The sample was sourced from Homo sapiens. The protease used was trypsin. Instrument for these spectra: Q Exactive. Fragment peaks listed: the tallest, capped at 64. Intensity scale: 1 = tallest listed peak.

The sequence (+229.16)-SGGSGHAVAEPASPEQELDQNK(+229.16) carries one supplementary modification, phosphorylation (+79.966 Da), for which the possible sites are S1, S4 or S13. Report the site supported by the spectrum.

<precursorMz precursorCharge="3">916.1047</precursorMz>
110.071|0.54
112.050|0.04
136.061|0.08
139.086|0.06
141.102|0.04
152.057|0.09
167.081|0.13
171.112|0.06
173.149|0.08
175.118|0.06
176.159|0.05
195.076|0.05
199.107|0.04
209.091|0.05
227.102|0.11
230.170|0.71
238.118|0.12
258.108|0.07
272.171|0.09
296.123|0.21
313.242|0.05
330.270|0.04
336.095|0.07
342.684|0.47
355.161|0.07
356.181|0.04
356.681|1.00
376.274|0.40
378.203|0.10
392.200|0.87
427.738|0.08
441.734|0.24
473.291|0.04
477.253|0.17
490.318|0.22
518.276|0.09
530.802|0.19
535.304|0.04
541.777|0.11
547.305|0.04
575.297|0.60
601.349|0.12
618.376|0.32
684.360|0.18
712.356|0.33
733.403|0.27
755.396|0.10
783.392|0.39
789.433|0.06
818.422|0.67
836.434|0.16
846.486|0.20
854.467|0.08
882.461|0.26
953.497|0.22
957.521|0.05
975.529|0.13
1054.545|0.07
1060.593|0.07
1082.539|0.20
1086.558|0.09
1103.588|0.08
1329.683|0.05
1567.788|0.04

b6++ at 356.681, b7++ at 392.200 and b5 at 575.297 can be matched with the modification on S13, but not with it on S4. b6++ at 356.681, b7++ at 392.200 and b5 at 575.297 can be matched with the modification on S13, but not with it on S1. The modification is assigned to S13: (+229.16)-SGGSGHAVAEPAS(+79.97)PEQELDQNK(+229.16).

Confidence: 99%
Ion assignments:
imm(H)	110.071
AV internal	171.112
EP-CO internal	199.107
EP-H2O internal	209.091
EP internal	227.102
cleaved tag	230.170
EQ internal	258.108
PAS(+79.97) internal	336.095
PEQ internal	355.161
b6++	356.681
y1	376.274
b7++	392.200
b8++	441.734
y2-NH3	473.291
b9++	477.253
y2	490.318
b4	518.276
b10++	541.777
a5	547.305
b5	575.297
y3-NH3	601.349
y3	618.376
a6	684.360
b6	712.356
y4	733.403
a7	755.396
b7	783.392
y5	846.486
a8	854.467
b8	882.461
b9	953.497
y6-H2O	957.521
y6	975.529
a10	1054.545
b10	1082.539
y7-NH3	1086.558
y7	1103.588
y9	1329.683